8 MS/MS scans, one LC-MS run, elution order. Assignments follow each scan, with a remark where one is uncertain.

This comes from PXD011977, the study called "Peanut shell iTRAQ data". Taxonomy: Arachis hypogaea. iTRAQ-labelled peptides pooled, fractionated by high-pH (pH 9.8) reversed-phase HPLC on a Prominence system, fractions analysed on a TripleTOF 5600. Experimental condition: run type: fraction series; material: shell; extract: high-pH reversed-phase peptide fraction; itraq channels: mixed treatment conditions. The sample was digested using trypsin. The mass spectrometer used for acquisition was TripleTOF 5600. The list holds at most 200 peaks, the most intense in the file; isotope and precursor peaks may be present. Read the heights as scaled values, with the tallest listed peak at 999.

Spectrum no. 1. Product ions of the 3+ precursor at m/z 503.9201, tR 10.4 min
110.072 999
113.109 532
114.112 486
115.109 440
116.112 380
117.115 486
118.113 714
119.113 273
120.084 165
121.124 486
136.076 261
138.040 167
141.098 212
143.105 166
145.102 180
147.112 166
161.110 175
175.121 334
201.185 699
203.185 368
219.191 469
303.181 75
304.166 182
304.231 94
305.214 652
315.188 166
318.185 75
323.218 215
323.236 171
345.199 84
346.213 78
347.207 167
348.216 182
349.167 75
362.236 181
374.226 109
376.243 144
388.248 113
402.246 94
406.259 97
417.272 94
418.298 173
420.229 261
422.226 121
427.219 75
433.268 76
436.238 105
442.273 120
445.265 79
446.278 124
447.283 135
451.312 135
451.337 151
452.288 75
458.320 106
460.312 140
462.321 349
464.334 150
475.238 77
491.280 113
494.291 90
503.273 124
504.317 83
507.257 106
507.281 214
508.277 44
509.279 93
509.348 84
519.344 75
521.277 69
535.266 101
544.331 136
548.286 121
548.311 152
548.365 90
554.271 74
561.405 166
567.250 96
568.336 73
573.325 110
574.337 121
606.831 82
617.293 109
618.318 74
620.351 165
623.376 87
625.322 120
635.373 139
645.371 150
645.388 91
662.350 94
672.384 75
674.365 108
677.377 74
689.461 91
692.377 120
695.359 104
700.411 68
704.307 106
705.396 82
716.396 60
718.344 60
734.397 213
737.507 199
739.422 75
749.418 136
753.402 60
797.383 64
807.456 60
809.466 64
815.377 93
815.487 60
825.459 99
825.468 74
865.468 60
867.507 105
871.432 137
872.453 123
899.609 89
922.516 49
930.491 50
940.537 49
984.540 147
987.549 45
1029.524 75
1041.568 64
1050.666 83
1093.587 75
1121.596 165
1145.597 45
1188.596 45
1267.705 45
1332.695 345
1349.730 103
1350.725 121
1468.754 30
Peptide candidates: {"[iTRAQ8plex]-GEGFPTPTDER": "possible, 45%", "other": "possible, 55%"}
Peak labels:
| m/z | ion |
|---|---|
| 175.121 | y1 |
| 304.166 | y2 |
| 617.293 | y5 |
| 718.344 | y6 |
| 815.377 | y7 |
| 362.236 | b1 |
| 491.280 | b2 |
| 548.311 | b3 |
| 695.359 | b4 |
| 797.383 | y7-H2O |
| 1188.596 | b9-H2O |
| 305.214 | cleaved tag |
| 113.109 | reporter ion |
| 114.112 | reporter ion |
| 115.109 | reporter ion |
| 116.112 | reporter ion |
| 117.115 | reporter ion |
| 118.113 | reporter ion |
| 119.113 | reporter ion |

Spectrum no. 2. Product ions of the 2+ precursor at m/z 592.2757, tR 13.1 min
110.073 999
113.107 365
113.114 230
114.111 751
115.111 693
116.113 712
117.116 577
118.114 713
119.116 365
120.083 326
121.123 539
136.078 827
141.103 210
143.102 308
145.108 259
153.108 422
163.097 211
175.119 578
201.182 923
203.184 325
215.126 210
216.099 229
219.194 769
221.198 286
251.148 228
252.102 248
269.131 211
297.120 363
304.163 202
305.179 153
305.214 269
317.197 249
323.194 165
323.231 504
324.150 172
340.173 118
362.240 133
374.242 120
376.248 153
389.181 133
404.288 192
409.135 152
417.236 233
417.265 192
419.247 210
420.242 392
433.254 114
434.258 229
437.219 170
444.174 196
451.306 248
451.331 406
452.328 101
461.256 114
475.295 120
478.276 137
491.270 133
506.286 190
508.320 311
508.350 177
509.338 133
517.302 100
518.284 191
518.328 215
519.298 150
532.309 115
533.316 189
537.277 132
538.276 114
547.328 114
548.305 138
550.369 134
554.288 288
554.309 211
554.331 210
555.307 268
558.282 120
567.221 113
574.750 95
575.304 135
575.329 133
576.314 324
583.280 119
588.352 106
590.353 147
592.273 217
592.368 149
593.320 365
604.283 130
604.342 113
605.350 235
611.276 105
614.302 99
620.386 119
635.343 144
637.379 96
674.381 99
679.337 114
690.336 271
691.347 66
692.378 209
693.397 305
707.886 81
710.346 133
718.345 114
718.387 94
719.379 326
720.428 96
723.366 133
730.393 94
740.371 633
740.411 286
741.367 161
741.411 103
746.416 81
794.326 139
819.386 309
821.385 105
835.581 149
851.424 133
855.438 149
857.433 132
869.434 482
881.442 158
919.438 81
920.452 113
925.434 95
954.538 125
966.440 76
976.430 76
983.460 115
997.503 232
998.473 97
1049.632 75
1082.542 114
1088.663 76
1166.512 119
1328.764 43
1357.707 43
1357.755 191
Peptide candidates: {"[Acetyl]-GTNEWHIER": "likely, 70%", "other": "unlikely, 30%"}
Peak labels:
| m/z | ion |
|---|---|
| 175.119 | y1 |
| 304.163 | y2 |
| 554.309 | y4 |
| 740.371 | y5 |
| 869.434 | y6 |
| 983.460 | y7 |
| 444.174 | b4 |
| 537.277 | y4-NH3 |
| 723.366 | y5-NH3 |
| 851.424 | y6-H2O |
| 966.440 | y7-NH3 |
| 297.120 | b3-H2O |
| 583.280 | precursor-H2O++ |
| 110.073 | immonium H |
| 113.107 | reporter ion |
| 113.114 | reporter ion |
| 114.111 | reporter ion |
| 115.111 | reporter ion |
| 116.113 | reporter ion |
| 117.116 | reporter ion |
| 118.114 | reporter ion |
| 119.116 | reporter ion |
| 121.123 | reporter ion |

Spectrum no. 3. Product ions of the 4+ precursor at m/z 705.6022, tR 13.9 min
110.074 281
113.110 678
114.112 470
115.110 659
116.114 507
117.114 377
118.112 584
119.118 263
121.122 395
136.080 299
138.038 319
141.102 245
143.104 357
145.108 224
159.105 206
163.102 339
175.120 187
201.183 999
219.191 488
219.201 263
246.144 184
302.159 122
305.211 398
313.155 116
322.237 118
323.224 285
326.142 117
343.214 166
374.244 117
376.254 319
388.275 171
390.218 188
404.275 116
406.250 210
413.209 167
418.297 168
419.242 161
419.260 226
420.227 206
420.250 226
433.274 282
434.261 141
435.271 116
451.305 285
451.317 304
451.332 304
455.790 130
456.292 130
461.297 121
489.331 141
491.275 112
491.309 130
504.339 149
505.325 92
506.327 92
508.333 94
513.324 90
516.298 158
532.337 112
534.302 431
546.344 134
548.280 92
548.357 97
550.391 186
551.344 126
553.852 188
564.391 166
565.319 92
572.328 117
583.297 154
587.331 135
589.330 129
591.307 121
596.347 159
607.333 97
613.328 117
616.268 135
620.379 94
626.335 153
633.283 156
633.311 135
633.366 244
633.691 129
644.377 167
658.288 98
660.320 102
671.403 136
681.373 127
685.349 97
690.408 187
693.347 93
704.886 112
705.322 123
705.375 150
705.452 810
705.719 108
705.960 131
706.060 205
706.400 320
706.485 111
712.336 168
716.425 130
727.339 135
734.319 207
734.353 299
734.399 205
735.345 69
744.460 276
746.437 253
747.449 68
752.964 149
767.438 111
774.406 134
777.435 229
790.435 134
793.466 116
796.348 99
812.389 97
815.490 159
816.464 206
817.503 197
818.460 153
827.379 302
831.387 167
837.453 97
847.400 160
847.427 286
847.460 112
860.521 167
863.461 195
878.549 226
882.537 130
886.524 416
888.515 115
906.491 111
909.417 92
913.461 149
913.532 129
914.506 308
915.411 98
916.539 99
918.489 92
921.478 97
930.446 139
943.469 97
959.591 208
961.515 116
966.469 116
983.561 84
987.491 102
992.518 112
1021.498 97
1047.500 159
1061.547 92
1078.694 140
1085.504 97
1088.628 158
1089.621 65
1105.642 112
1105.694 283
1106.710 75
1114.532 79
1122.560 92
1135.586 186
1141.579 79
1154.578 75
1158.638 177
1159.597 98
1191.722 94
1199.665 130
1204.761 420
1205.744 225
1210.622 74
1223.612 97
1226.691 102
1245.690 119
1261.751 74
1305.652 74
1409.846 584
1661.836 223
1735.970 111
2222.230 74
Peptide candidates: {"[iTRAQ8plex]-DYEDSEGK[iTRAQ8plex]EPTILTNESQR": "likely, 70%", "other": "unlikely, 30%"}
Peak labels:
| m/z | ion |
|---|---|
| 175.120 | y1 |
| 633.283 | y5 |
| 734.353 | y6 |
| 847.427 | y7 |
| 1061.547 | y9 |
| 583.297 | b2 |
| 712.336 | b3 |
| 827.379 | b4 |
| 1661.836 | b9 |
| 930.446 | b11++ |
| 616.268 | y5-NH3 |
| 943.469 | y8-NH3 |
| 1141.579 | y10-NH3 |
| 305.211 | cleaved tag |
| 113.110 | reporter ion |
| 114.112 | reporter ion |
| 115.110 | reporter ion |
| 116.114 | reporter ion |
| 117.114 | reporter ion |
| 118.112 | reporter ion |
| 119.118 | reporter ion |
| 121.122 | reporter ion |
Looks chimeric with: [iTRAQ8plex]-QTPLAAPTNPTASTIPAR/3 at m/z 704.39, with y4 456.292, y6 644.377, b4 744.460, b5 815.490

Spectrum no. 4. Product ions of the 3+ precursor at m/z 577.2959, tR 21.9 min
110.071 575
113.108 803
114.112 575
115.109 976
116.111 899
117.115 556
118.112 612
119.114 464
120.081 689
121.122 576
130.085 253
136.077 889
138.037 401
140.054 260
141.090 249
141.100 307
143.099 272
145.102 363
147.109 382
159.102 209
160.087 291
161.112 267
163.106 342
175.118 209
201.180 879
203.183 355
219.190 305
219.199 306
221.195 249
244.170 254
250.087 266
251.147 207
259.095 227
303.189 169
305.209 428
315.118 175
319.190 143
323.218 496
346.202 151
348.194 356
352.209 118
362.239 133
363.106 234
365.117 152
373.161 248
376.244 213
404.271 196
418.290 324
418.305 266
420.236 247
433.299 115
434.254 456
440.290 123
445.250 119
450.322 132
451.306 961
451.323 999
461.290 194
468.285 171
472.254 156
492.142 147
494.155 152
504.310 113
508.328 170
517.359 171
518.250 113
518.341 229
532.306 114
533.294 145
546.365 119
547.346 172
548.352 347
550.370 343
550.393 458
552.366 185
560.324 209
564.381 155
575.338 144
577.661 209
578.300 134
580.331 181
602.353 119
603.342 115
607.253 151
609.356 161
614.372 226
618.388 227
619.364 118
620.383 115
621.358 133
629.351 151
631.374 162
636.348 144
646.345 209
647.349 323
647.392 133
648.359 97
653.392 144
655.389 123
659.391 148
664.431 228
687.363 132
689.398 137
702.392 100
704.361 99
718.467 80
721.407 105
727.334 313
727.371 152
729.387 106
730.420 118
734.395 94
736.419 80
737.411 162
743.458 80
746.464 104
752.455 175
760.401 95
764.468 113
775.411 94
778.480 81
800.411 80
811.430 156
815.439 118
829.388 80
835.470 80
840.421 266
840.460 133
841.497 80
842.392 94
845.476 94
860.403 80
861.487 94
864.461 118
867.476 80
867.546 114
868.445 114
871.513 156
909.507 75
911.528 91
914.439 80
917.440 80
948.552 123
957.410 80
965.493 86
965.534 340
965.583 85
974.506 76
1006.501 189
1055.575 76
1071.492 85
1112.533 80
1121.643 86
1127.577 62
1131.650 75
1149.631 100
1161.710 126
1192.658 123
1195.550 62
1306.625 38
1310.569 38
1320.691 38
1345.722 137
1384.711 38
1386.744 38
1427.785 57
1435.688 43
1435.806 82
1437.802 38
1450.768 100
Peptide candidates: no confident match

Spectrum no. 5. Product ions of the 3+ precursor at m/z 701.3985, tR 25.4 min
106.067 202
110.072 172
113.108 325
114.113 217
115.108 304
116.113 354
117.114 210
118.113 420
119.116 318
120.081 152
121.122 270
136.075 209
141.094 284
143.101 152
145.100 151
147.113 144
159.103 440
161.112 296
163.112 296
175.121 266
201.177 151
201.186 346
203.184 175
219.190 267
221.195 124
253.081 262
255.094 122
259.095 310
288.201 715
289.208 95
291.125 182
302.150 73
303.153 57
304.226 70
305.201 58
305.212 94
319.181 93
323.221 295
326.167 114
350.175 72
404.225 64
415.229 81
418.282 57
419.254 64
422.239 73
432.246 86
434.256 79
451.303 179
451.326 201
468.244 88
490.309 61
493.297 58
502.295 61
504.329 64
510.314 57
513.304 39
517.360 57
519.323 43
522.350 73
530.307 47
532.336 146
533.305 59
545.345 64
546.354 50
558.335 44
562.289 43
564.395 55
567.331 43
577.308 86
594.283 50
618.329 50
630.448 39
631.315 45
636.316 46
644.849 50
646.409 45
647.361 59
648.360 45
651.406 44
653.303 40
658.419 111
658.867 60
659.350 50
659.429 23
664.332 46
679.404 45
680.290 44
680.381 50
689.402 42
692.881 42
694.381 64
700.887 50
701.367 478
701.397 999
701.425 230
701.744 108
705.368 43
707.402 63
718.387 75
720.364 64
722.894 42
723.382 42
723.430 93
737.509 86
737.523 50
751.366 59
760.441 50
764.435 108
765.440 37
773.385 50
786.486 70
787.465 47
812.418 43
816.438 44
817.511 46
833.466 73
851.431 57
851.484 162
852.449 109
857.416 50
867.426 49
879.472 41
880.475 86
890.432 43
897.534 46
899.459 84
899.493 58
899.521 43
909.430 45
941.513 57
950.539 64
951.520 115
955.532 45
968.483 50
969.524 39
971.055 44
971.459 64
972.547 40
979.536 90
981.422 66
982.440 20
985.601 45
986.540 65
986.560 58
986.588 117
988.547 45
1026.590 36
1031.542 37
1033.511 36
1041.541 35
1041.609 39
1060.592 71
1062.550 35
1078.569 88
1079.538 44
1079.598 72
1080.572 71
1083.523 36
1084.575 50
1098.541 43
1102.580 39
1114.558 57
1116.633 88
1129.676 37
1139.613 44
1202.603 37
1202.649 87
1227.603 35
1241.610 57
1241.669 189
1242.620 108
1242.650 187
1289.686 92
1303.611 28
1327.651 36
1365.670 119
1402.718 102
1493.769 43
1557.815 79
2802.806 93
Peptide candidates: {"[iTRAQ8plex]-K[iTRAQ8plex]YTDAEQLLLSGR": "likely, 80%", "other": "unlikely, 20%"}
Peak labels:
| m/z | ion |
|---|---|
| 175.121 | y1 |
| 545.345 | y5 |
| 658.419 | y6 |
| 786.486 | y7 |
| 986.560 | y9 |
| 1202.649 | y11 |
| 737.509 | b1 |
| 1116.633 | b4 |
| 658.867 | b6++ |
| 722.894 | b7++ |
| 302.150 | y3-NH3 |
| 415.229 | y4-NH3 |
| 969.524 | y9-NH3 |
| 1084.575 | y10-NH3 |
| 955.532 | b12-H2O++ |
| 136.075 | immonium Y |
| 305.212 | cleaved tag |
| 113.108 | reporter ion |
| 114.113 | reporter ion |
| 115.108 | reporter ion |
| 116.113 | reporter ion |
| 117.114 | reporter ion |
| 118.113 | reporter ion |
| 119.116 | reporter ion |
| 121.122 | reporter ion |

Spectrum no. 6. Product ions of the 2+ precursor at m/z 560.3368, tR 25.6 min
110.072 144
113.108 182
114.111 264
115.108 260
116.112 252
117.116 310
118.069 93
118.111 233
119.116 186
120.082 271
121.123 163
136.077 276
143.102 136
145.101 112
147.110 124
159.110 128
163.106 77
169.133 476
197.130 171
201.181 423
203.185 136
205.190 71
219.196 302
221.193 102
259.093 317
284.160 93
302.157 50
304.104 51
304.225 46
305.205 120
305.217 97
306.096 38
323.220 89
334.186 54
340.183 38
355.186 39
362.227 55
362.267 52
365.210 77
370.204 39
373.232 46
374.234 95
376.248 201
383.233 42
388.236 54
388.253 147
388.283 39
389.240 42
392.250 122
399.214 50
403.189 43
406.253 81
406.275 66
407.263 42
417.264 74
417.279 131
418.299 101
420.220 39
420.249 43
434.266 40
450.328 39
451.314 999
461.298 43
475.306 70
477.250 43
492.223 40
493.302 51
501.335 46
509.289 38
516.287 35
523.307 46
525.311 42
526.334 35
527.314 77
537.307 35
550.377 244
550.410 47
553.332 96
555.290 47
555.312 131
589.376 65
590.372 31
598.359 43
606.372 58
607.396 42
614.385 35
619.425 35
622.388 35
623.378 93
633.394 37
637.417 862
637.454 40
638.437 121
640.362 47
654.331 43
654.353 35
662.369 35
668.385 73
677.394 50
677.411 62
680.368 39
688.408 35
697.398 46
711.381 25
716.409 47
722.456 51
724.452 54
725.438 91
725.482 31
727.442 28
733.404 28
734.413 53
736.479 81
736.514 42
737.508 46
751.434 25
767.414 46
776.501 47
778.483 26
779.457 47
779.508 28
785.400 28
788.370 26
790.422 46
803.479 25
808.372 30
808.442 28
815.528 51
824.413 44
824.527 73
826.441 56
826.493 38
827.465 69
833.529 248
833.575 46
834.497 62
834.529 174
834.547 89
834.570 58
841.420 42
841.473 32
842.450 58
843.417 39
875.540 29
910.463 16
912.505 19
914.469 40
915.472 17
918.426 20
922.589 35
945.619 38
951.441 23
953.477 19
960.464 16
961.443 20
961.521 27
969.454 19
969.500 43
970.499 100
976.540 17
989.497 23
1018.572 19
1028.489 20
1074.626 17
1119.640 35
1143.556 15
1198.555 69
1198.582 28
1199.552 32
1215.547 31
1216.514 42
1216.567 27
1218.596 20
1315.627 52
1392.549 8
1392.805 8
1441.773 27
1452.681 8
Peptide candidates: {"[Acetyl]-MIPVSVK[iTRAQ8plex]": "likely, 80%", "other": "unlikely, 20%"}
Peak labels:
| m/z | ion |
|---|---|
| 451.314 | y1 |
| 550.377 | y2 |
| 637.417 | y3 |
| 736.479 | y4 |
| 833.529 | y5 |
| 417.279 | y5++ |
| 815.528 | y5-H2O |
| 284.160 | internal PVS |
| 113.108 | reporter ion |
| 114.111 | reporter ion |
| 115.108 | reporter ion |
| 116.112 | reporter ion |
| 117.116 | reporter ion |
| 118.111 | reporter ion |
| 119.116 | reporter ion |
| 834.529 | y5 13C |

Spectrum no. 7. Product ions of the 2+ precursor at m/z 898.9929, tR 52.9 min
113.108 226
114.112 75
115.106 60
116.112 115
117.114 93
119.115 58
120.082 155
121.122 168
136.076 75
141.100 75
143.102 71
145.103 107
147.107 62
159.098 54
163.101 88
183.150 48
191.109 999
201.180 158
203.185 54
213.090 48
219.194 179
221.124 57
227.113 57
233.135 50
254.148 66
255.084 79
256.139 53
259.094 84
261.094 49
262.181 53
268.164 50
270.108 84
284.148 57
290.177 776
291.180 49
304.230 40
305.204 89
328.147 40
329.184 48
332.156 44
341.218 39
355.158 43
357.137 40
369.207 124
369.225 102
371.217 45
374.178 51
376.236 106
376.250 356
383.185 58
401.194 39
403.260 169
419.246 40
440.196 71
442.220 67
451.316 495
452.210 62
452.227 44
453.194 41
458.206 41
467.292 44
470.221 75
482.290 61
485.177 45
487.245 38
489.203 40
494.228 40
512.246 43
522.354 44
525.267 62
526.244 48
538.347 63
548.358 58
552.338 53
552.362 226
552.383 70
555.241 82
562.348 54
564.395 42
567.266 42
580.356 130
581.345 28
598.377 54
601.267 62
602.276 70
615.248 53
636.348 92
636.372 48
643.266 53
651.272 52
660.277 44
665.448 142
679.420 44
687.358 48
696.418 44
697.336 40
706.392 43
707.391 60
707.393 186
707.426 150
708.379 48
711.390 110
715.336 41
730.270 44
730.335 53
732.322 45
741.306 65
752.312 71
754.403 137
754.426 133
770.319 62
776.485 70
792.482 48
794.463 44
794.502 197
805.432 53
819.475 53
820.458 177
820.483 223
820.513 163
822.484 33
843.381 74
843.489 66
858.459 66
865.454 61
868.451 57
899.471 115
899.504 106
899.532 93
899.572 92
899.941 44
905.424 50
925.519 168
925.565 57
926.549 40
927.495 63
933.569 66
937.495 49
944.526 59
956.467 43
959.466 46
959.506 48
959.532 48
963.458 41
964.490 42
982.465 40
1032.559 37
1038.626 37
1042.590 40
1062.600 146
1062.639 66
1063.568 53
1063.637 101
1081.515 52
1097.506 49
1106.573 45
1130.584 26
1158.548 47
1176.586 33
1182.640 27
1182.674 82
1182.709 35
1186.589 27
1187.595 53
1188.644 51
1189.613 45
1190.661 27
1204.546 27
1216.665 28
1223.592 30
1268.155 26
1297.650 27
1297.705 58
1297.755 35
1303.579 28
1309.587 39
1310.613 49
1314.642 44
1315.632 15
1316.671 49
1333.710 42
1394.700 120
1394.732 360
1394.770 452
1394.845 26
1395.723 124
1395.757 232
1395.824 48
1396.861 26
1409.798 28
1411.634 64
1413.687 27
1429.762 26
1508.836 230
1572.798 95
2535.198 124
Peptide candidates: none found

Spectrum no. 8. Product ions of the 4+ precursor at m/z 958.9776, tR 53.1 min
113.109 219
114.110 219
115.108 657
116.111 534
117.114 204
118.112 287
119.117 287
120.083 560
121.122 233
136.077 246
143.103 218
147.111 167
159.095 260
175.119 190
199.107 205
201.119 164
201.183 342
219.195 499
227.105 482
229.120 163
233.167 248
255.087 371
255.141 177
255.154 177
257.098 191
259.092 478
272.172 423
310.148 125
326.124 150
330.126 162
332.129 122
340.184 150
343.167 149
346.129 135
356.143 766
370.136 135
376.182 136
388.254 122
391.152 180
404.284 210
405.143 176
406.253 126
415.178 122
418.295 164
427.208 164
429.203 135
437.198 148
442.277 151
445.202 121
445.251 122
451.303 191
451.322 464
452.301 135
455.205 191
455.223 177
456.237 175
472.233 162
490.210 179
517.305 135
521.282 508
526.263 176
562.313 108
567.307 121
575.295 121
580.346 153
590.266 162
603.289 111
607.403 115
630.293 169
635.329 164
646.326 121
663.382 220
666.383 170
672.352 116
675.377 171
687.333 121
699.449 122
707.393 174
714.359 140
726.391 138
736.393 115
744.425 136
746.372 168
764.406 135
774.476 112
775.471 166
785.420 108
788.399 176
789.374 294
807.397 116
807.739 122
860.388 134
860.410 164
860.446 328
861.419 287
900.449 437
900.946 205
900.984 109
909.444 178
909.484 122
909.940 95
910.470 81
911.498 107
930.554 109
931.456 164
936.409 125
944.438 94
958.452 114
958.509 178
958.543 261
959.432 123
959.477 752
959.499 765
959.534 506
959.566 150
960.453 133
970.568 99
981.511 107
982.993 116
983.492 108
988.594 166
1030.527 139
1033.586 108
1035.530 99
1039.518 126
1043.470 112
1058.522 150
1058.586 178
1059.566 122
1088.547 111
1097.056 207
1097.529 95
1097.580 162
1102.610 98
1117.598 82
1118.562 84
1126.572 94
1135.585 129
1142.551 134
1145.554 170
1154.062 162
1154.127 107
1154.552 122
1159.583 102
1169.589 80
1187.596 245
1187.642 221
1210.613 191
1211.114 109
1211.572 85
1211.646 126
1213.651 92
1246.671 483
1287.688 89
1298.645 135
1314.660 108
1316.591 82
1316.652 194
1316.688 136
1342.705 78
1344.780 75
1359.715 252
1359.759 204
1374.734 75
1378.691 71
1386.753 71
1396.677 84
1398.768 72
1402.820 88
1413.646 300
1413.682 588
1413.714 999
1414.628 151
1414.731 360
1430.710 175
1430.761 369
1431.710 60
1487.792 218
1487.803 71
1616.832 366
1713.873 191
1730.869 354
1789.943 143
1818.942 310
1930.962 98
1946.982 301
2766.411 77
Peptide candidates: {"[iTRAQ8plex]-TDSRPSIANLAGENSVIDNLPEEVVANSYGLQR": "unlikely, 35%", "other": "likely, 65%"}
Peak labels:
| m/z | ion |
|---|---|
| 175.119 | y1 |
| 406.253 | b1 |
| 521.282 | b2 |
| 764.406 | b4 |
| 1246.671 | b9 |
| 1359.759 | b10 |
| 1430.761 | b11 |
| 1487.792 | b12 |
| 1616.832 | b13 |
| 1730.869 | b14 |
| 909.444 | b15++ |
| 1413.714 | b24++ |
| 931.456 | b6-NH3 |
| 1342.705 | b10-NH3 |
| 707.393 | b11-NH3++ |
| 1713.873 | b14-NH3 |
| 900.449 | b15-H2O++ |
| 136.077 | immonium Y |
| 113.109 | reporter ion |
| 114.110 | reporter ion |
| 115.108 | reporter ion |
| 116.111 | reporter ion |
| 117.114 | reporter ion |
| 118.112 | reporter ion |
| 119.117 | reporter ion |
| 121.122 | reporter ion |
| 900.946 | b15-H2O++ 13C |
| 909.940 | b15++ 13C |